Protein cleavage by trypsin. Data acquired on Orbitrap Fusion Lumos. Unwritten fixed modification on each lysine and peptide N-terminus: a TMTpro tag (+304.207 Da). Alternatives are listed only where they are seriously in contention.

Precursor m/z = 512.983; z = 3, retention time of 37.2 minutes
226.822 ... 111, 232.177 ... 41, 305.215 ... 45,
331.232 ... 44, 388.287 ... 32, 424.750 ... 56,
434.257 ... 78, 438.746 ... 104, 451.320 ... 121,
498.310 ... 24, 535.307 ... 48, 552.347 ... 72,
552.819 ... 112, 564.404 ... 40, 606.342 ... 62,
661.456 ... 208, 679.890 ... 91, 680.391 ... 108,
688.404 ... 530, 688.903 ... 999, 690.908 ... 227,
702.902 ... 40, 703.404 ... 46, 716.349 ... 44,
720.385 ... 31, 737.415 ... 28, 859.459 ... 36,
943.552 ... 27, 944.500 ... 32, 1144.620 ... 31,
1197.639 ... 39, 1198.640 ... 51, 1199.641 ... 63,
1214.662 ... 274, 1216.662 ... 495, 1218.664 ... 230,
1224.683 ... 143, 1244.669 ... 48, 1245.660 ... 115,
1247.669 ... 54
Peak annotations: 451.320 -> y1 +K, 564.404 -> y2 +L, 661.456 -> y3 +P, 331.232 -> y3(2+), 552.347 -> y7(2+), 434.257 -> b1 +E, 535.307 -> b2 +T, 606.342 -> b3 +A, 720.385 -> b4 +N, 438.746 -> b5(2+) +R, 859.459 -> b5-NH3, 305.215 -> tag ion
Possible peptides:
1) ETANRPLK, probability 0.99
Formula: C55[13C]14H119N15[15N]4O19
Monoisotopic mass: 1535.9281 Da
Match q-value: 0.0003
Neutral mass: 1535.927 Da